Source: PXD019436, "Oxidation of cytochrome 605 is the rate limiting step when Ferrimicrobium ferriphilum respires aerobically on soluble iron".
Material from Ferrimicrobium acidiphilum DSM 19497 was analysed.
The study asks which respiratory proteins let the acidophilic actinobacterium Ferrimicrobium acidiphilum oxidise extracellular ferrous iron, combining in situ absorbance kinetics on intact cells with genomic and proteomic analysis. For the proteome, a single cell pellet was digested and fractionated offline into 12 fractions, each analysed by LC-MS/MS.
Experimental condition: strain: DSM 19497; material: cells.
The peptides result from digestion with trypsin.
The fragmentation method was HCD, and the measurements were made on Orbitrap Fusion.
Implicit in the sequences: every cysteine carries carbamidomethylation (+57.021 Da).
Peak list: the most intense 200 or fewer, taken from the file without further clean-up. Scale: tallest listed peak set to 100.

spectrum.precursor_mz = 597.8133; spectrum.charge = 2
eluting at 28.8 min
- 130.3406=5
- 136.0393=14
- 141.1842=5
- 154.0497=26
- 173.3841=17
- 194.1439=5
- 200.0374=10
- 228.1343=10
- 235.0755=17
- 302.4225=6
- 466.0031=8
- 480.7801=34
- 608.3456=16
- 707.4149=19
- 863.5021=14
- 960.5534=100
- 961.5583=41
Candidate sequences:
1. SM[Oxidation]PGVVGVFTGK [0.90]
Elemental formula: C53H87N13O16S
Theoretical neutral mass: 1193.6114 Da
Precursor mass error: +0.5 ppm
Share of listed intensity explained: 70%
Cleavages seen: 4 of 11
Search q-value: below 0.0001
From protein: Carbon monoxide dehydrogenase large chain (cutL1, A0A0D8FW69)
Order not fixed by the main ion series: S1-M2, G4-V5, G7-K12
Matched peaks: 608.3456: y6+, 707.4149: y7+, 863.5021: y9+, 960.5534: y10+, 480.7801: y10++, 235.0755: b2+, 961.5583: y10+ iso1